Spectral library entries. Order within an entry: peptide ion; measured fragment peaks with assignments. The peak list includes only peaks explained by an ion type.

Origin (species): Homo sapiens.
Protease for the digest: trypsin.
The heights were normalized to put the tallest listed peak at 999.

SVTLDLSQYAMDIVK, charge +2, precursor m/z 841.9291
-----
246.18 (279) [y2]
270.14 (422) [b3-H2O]
288.16 (918) [b3]
330.16 (878) [internal-TLD]
383.23 (402) [b4-H2O]
429.23 (297) [internal-VTLD]
474.29 (901) [y4]
498.26 (999) [b5-H2O]
516.27 (612) [b5]
611.34 (535) [b6-H2O]
676.36 (843) [y6]
839.45 (269) [y7]
950.47 (281) [y8-NH3]
967.49 (793) [y8]
1054.53 (727) [y9]
1167.61 (556) [y10]
1282.65 (662) [y11]
-----
Confidence in the match: very strong

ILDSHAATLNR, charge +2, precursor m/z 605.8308
-----
199.18 (40) [a2]
227.17 (61) [b2]
342.20 (51) [b3]
391.72 (140) [y7^2]
402.24 (103) [y3]
411.16 (40) [internal-DSHA]
435.23 (245) [y8^2]
492.74 (491) [y9^2]
503.29 (212) [y4]
540.29 (99) [y10-H2O^2]
548.29 (90) [b5-H2O]
549.29 (371) [y10^2]
566.30 (57) [b5]
574.33 (721) [y5]
596.83 (178) [p-H2O^2]
609.33 (67) [a6]
637.33 (116) [b6]
645.37 (999) [y6]
782.43 (166) [y7]
809.42 (56) [b8]
869.46 (299) [y8]
984.49 (544) [y9]
1097.57 (121) [y10]
-----
Confidence in the match: very strong